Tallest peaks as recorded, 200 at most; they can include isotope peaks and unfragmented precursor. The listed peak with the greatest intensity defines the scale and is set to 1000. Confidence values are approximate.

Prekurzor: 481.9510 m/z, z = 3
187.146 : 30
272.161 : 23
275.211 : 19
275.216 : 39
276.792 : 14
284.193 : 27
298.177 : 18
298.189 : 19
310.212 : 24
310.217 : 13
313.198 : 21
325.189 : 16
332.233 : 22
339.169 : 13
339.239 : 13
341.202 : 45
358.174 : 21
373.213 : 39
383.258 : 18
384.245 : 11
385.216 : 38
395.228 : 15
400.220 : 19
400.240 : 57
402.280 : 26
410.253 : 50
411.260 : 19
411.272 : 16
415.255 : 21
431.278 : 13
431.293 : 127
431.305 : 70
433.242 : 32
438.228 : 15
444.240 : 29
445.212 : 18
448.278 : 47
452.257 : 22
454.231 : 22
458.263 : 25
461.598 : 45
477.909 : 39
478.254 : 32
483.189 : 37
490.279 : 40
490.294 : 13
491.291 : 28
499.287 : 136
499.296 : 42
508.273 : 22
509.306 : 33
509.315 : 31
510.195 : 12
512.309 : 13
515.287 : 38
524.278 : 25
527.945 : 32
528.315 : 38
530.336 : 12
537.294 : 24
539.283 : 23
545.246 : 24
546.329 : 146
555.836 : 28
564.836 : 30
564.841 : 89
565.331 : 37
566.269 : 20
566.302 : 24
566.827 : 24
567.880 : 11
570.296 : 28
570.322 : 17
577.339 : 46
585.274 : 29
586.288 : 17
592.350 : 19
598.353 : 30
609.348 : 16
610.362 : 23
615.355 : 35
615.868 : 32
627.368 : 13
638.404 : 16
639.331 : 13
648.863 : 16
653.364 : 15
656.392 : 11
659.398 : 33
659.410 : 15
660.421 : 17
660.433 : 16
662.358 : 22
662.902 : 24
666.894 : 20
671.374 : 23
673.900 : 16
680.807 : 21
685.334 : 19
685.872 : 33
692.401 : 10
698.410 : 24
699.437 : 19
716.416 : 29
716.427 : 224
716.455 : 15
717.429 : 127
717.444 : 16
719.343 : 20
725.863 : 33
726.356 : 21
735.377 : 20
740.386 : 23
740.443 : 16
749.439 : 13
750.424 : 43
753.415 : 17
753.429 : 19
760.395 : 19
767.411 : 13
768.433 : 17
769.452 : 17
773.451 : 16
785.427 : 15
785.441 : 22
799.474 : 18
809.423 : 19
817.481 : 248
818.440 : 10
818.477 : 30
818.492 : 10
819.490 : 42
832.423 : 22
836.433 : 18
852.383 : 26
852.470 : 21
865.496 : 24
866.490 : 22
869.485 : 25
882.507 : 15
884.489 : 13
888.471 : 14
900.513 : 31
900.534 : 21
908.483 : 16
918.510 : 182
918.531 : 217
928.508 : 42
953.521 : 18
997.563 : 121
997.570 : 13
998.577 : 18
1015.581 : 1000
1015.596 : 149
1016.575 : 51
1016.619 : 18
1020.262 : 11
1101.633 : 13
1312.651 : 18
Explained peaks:
1015.581,y10
817.481,y8
716.427,y7
918.531,y9
546.329,y5
499.287,y10-H2O++
431.293,y4
717.429,y7 isotope
997.563,y10-H2O
400.240,y8-H2O++
528.315,y5-H2O
615.355,y12++
659.398,y6
900.513,y9-H2O
187.146,a2
564.836,y11++
818.477,y8 isotope
555.836,y11-H2O++
662.902,y13-H2O++
698.410,y7-H2O
272.161,TGI internal
332.233,y3
785.441,b8
275.211,y2
400.220,DVGK internal
799.474,y8-H2O
298.177,b3-H2O
627.368,b6
Match: TLTLPTTGIDVGKK
Conf.: very high
Molecular formula: C64H114N16O21 | Calculated monoisotopic mass: 1442.8344 Da | Error: -2.3 ppm | Matched intensity: 46% | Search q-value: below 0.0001 | From protein: Uncharacterized protein (D1632_06705, A0A3M7L999) | Species: Chryseobacterium nematophagum | Order not shown by the fragments: T1-L2

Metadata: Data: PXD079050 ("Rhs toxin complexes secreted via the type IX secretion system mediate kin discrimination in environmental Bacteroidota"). The specimen is from Chryseobacterium nematophagum. Overnight culture supernatants were filtered and proteins precipitated with TCA, then digested with trypsin by FASP. Peptides were run by nanoLC on a C18 Aurora column coupled to a timsTOF HT in DDA-PASEF mode. Recorded for this sample: material: culture supernatant (secreted proteins); time: overnight culture; extract: TCA precipitation. Proteins were digested with trypsin. Analysis was carried out on timsTOF HT.